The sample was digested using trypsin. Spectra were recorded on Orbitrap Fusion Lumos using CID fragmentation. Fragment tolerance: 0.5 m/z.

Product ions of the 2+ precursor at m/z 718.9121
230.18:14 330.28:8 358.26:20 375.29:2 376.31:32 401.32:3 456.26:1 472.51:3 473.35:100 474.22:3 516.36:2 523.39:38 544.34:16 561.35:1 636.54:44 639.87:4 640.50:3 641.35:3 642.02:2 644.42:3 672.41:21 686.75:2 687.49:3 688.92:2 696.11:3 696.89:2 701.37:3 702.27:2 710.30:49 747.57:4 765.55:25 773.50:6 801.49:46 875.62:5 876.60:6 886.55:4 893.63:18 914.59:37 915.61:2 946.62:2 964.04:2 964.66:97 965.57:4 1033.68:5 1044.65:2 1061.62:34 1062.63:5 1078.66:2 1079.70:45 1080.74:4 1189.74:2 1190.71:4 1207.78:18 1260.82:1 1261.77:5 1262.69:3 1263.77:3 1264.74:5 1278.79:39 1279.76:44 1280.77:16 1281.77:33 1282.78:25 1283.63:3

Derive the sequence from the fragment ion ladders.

Precursor record: m/z 718.9121 | charge 2+ | neutral mass 1435.810 Da.

Here is the y series, read from the C-terminus and starting from water plus a proton (19.018):
y1 376.31: +357.29 = K(+229.16)
y2 523.39: +147.08 = F
y3 636.54: +113.15 = L/I
y4 765.55: +129.01 = E
y5 893.63: +128.08 = Q
y6 964.66: +71.03 = A
y7 1079.70: +115.04 = D
Gap from the last y ion to MH+: 357.12 = Q with the terminal +229.16

b ladder, starting at 1.007 for a proton, read from the N-terminus:
b1 358.26: +357.25 = Q with the terminal +229.16
b2 473.35: +115.09 = D
b3 544.34: +70.99 = A
b4 672.41: +128.07 = Q
b5 801.49: +129.08 = E
b6 914.59: +113.10 = L/I
b7 1061.62: +147.03 = F
Final b -> MH+ less water: 357.19 = K(+229.16)

The peptide that matches is [TMT6plex]-QDAQELFK[TMT6plex], with a calculated mass of 1435.808 Da. The ladders do not distinguish L from I.

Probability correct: 0.99
Explained peaks: y1 (376.31), y2 (523.39), y3 (636.54), y4 (765.55), y5 (893.63), y6 (964.66), y7 (1079.70), b1 (358.26), b2 (473.35), b3 (544.34), b4 (672.41), b5 (801.49), b6 (914.59), b7 (1061.62), y4-18 (747.57), y5-18 (875.62), y5-17 (876.60), y6-18 (946.62), b7-17 (1044.65), a1 (330.28), a3 (516.36), a4 (644.42), a5 (773.50), a6 (886.55), a7 (1033.68), parent-18^2+ (710.30), b2 isotope (474.22), b6 isotope (915.61), y6 isotope (965.57), y7 isotope (1080.74)